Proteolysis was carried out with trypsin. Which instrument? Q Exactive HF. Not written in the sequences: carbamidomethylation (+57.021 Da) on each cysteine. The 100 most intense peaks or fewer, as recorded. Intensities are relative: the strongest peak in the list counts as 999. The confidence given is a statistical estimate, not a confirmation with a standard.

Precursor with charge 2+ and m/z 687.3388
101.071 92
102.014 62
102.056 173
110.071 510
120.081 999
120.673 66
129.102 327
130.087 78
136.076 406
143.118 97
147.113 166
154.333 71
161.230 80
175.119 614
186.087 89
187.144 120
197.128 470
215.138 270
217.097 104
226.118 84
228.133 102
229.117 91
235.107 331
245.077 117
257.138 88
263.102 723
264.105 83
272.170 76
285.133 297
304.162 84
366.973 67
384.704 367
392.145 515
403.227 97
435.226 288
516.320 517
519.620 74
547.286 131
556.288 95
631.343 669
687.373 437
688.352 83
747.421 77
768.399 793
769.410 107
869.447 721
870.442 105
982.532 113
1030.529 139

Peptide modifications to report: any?
No.

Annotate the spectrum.
102.056 immonium E, 110.071 immonium H, 120.081 immonium F, 175.119 y(1), 187.144 int LT-CO, 197.128 int LT-H2O, 215.138 int LT, 229.117 int DL, 235.107 a(2), 245.077 int DE, 263.102 b(2), 264.105 b(2) 13C, 304.162 y(2), 384.704 y(6)(2+), 392.145 b(3), 403.227 y(3), 435.226 y(7)(2+), 516.320 y(4), 547.286 y(9)-H2O(2+), 556.288 y(9)(2+), 631.343 y(5), 768.399 y(6), 869.447 y(7), 982.532 y(8)

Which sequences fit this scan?
FDELTHDLVER - almost certain

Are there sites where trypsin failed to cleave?
Count: 0.